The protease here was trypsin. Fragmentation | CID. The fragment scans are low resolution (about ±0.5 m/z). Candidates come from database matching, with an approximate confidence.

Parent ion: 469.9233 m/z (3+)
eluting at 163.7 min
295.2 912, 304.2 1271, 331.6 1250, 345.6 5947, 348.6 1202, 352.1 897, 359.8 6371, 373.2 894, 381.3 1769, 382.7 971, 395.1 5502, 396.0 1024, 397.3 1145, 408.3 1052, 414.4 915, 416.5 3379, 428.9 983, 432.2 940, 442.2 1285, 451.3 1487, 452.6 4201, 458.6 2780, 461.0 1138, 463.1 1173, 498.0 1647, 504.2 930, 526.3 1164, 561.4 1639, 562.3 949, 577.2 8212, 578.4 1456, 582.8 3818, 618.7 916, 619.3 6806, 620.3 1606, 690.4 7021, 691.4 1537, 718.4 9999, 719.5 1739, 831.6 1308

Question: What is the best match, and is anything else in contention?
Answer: RGAEYIVDFLPK
Probability correct: 99%

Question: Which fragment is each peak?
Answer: 718.4 [y6], 577.2 [b5], 690.4 [b6], 619.3 [y5], 359.8 [y6^2+], 345.6 [b6^2+], 395.1 [b7^2+], 452.6 [b8^2+], 582.8 [b10^2+], 416.5 [y7^2+], 719.5 [y6 isotope], 498.0 [y8^2+], 620.3 [y5 isotope], 691.4 [b6 isotope], 578.4 [b5 isotope], 831.6 [y7], 526.3 [b9^2+], 504.2 [y4]

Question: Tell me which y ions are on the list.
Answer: y4, y5, y6, y7 and y8.